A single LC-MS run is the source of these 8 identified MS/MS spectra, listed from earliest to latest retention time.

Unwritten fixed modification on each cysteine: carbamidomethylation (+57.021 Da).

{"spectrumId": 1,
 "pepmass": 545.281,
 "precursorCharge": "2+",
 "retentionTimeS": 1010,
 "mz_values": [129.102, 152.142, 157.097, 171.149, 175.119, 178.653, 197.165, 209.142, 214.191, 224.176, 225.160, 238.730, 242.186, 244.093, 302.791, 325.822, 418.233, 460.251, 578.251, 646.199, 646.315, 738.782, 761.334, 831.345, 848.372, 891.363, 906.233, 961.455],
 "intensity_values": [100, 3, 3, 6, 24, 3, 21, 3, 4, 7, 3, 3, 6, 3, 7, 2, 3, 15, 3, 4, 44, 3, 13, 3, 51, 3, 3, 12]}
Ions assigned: 175.119 [y1], 848.372 [y6], 961.455 [y7], 242.186 [b2], 831.345 [y6-NH3], 224.176 [b2-H2O], 225.160 [b2-NH3], 214.191 [a2]
Top hit: KIIHM[Oxidation]M[Oxidation]ER (high)
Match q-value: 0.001

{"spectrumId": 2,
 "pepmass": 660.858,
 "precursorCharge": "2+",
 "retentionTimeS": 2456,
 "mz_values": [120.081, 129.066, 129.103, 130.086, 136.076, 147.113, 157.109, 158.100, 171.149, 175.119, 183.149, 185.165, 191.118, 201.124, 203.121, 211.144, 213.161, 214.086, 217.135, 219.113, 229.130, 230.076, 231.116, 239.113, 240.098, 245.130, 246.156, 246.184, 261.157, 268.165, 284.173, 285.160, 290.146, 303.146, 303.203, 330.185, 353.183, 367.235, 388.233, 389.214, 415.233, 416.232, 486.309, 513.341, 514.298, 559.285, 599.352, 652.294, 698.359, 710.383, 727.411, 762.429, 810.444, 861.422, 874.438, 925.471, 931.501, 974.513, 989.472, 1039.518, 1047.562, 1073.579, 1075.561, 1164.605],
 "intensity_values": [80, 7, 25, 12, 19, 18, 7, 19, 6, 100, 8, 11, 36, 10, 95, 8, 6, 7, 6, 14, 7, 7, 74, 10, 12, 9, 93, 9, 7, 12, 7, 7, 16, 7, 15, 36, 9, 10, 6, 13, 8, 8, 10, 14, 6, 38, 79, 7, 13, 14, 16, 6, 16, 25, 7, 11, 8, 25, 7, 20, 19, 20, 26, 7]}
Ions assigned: 175.119 [y1], 246.156 [y2], 559.285 [y5], 231.116 [b2], 330.185 [b3], 762.429 [b6], 1075.561 [b9], 157.109 [y1-H2O], 229.130 [y2-NH3], 698.359 [y6-NH3], 861.422 [y7-NH3], 974.513 [y8-NH3], 1073.579 [y9-NH3], 203.121 [a2], 1047.562 [a9], 185.165 [internal VL-CO], 213.161 [internal VL], 136.076 [Imm-Y]
Top hit: MVVLYRPSEAR (very high)
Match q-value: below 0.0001
Protein's organism: Proteus mirabilis
Looks chimeric with: AFNDM[Oxidation]QPIVDR (2+, m/z 661.31): 219.113 [b2], 290.146 [y2], 389.214 [y3], 599.352 [y5], 727.411 [y6], 989.472 [y8]

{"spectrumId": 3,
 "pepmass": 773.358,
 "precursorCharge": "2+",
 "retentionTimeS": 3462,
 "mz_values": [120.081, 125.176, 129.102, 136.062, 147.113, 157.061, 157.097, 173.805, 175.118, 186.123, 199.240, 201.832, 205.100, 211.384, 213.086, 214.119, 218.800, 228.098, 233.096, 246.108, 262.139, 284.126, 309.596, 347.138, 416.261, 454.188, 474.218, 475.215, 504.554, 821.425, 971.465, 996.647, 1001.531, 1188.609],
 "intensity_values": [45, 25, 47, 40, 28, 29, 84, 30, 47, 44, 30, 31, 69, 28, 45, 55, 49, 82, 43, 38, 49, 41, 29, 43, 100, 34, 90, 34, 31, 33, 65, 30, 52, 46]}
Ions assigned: 147.113 [y1], 262.139 [y2], 474.218 [y4], 233.096 [b2], 347.138 [b3], 129.102 [y1-H2O], 205.100 [a2], 284.126 [internal PDA]
Top hit: TMNVEPDALTPDDK (high)
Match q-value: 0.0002
Protein's organism: Proteus mirabilis

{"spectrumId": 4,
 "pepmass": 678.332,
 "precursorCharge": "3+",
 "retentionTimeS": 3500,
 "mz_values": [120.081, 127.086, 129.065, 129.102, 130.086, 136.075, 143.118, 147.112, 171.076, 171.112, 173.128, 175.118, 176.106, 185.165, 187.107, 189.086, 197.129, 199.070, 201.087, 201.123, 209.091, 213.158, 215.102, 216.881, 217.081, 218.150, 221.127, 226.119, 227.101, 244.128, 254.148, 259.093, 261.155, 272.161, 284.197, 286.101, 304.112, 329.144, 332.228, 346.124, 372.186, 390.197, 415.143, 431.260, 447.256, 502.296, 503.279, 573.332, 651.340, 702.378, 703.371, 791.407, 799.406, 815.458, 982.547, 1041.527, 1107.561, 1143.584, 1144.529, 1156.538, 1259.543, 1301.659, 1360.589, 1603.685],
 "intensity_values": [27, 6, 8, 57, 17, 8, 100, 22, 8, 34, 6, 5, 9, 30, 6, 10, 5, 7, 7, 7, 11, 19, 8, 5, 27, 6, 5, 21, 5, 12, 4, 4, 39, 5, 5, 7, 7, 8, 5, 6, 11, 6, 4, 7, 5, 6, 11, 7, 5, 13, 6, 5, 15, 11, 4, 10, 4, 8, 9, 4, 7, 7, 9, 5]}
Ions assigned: 147.112 [y1], 261.155 [y2], 390.197 [y3], 503.279 [y4], 1107.561 [y9], 651.340 [y11 2+], 171.112 [b2], 272.161 [b3], 129.102 [y1-H2O], 130.086 [y1-NH3], 244.128 [y2-NH3], 372.186 [y3-H2O], 254.148 [b3-H2O], 143.118 [a2], 286.101 [internal TDS-H2O], 304.112 [internal TDS], 346.124 [internal SEE], 136.075 [Imm-Y]
Top hit: AVTDSEEPPRVAYDLENK (high)
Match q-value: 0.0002
Protein's organism: Proteus mirabilis
Looks chimeric with: LVAEQIEAAGGVAK (2+, m/z 678.38): 213.158 [b2], 218.150 [y2], 284.197 [b3], 431.260 [y5], 502.296 [y6], 573.332 [y7], 702.378 [y8], 815.458 [y9]

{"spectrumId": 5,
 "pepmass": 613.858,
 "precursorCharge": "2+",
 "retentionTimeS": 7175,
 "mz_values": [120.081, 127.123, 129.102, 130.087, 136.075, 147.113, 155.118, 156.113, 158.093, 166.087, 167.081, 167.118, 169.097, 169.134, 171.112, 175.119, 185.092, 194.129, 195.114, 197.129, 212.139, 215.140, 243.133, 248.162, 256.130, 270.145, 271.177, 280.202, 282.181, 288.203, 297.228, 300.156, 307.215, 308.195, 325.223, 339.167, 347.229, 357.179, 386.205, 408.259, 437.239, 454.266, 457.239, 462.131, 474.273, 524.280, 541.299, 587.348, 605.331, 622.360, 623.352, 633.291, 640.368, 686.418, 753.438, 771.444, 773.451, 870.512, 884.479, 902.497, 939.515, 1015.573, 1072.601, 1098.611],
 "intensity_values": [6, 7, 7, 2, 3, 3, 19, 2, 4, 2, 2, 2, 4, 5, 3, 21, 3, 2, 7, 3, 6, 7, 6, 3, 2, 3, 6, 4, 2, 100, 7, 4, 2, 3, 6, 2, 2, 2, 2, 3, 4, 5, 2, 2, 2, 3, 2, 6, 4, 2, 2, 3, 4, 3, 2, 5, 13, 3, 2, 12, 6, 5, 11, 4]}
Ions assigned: 175.119 [y1], 288.203 [y2], 686.418 [y6], 1098.611 [y10], 541.299 [b5], 939.515 [b9], 158.093 [y1-NH3], 271.177 [y2-NH3]
Top hit: KDSIPDLIGIR (high)
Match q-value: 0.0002
Protein's organism: Candida albicans

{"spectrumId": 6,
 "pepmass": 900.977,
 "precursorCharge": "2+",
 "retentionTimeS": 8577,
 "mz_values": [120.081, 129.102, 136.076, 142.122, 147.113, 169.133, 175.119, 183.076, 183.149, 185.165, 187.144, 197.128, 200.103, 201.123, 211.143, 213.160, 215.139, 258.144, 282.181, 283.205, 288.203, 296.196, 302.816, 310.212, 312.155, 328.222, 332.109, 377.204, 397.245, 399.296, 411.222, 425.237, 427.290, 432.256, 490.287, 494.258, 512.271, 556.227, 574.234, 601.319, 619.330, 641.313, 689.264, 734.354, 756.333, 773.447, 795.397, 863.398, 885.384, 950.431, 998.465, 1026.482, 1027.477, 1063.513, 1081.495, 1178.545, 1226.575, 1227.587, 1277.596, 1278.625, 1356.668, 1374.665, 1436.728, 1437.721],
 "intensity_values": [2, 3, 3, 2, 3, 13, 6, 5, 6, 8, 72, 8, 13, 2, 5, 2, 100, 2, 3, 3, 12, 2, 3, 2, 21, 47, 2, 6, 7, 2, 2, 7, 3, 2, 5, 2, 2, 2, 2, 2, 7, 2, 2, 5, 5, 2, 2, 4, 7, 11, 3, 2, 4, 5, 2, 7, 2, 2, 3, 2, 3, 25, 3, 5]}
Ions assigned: 147.113 [y1], 377.204 [y3], 490.287 [y4], 619.330 [y5], 734.354 [y6], 863.398 [y7], 950.431 [y8], 1063.513 [y9], 1178.545 [y10], 1374.665 [y12], 215.139 [b2], 328.222 [b3], 427.290 [b4], 129.102 [y1-H2O], 258.144 [y2-H2O], 601.319 [y5-H2O], 197.128 [b2-H2O], 310.212 [b3-H2O], 187.144 [a2], 399.296 [a4], 185.165 [internal LV-CO], 201.123 [internal IS], 213.160 [internal LV], 296.196 [internal VPV], 312.155 [internal PVD], 332.109 [internal SED], 411.222 [internal VPVD], 425.237 [internal PVDI], 512.271 [internal PVDIS], 641.313 [internal PVDISE]
Top hit: TILVPVDISEDELTEK (very high)
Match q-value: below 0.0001
Protein's organism: Proteus mirabilis

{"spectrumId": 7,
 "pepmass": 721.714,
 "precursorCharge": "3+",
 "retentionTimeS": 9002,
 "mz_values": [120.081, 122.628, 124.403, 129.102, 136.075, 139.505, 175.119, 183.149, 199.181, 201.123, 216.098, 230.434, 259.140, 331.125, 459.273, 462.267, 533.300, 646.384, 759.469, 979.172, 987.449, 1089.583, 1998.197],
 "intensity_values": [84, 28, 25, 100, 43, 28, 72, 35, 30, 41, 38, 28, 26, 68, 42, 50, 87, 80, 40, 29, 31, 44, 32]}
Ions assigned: 175.119 [y1], 462.267 [y4], 533.300 [y5], 646.384 [y6], 759.469 [y7], 1089.583 [y10], 259.140 [y2-NH3], 120.081 [b3-H2O 2+], 201.123 [internal VT], 216.098 [internal SQ], 331.125 [internal SQD]
Top hit: AGKEFVDDLVSQDLIASVTR (high)
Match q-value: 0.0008
Protein's organism: Proteus mirabilis

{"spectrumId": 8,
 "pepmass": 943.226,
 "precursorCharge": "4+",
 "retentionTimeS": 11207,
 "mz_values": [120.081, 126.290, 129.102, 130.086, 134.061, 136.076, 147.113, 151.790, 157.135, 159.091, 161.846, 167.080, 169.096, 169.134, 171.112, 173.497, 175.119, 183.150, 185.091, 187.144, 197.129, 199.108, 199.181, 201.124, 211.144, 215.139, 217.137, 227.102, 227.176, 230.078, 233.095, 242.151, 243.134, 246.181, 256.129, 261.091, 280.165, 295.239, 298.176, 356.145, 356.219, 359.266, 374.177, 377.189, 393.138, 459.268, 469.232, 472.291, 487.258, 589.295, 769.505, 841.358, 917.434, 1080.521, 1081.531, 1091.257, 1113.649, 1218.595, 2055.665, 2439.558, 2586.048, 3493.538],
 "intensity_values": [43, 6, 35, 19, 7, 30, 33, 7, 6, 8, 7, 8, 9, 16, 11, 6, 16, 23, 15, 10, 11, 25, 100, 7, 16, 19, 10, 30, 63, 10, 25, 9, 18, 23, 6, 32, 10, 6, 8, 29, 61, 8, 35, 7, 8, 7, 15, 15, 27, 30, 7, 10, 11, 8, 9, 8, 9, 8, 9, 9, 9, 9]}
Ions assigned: 147.113 [y1], 246.181 [y2], 359.266 [y3], 1081.531 [y9], 1218.595 [y10], 227.176 [b2], 356.219 [b3], 487.258 [b4], 129.102 [y1-H2O], 130.086 [y1-NH3], 199.181 [a2], 356.145 [internal PEE], 374.177 [internal IEM], 469.232 [internal LPEE], 120.081 [Imm-F]
Top hit: LIEMLPEELQEDFRPLIDEQLHSEEETFIVK (high)
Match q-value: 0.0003
Protein's organism: Proteus mirabilis

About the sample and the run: Species listed for the study: Candida albicans and Proteus mirabilis HI4320. Recorded for this sample: strain: HI4320; medium: KBM cell culture medium; treatment: none (unconditioned medium); time: 5 h. The digest was prepared with trypsin. Mass spectrometer used: Q Exactive HF.